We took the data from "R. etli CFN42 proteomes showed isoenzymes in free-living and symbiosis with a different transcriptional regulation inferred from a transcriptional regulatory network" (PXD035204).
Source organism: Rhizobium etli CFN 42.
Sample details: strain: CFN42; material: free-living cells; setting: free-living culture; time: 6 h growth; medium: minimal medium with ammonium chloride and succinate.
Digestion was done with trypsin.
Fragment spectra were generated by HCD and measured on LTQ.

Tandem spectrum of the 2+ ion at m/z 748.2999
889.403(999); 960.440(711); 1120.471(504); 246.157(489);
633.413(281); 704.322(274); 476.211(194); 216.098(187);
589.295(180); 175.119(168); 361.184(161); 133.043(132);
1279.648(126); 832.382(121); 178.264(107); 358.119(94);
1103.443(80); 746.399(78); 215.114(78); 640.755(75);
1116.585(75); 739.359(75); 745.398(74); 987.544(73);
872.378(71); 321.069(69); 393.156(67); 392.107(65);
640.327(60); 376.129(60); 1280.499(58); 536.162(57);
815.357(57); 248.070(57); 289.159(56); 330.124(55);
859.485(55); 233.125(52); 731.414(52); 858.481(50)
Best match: AGSC[+57.0215]C[+57.0215]AGQDIDDAR - 99%
Mods: carbamidomethylation on C4 and carbamidomethylation on C5
Molecular formula: C55H90N20O25S2
Theoretical neutral mass: 1494.5827 Da
Explained intensity: 77%
Labelled peaks: 889.403 y8; 960.440 y9; 1120.471 y10; 246.157 y2; 704.322 y6; 476.211 y4; 216.098 b3; 589.295 y5; 175.119 y1; 361.184 y3; 133.043 imm C(cam); 832.382 y7; 358.119 b4-H2O; 1103.443 y10-NH3; 640.755 y11²⁺; 872.378 y8-NH3; 321.069 C[+57.0215]C[+57.0215] internal; 392.107 C[+57.0215]C[+57.0215]A internal; 376.129 b4; 1280.499 y11; 536.162 b5; 815.357 y7-NH3; 248.070 SC[+57.0215] internal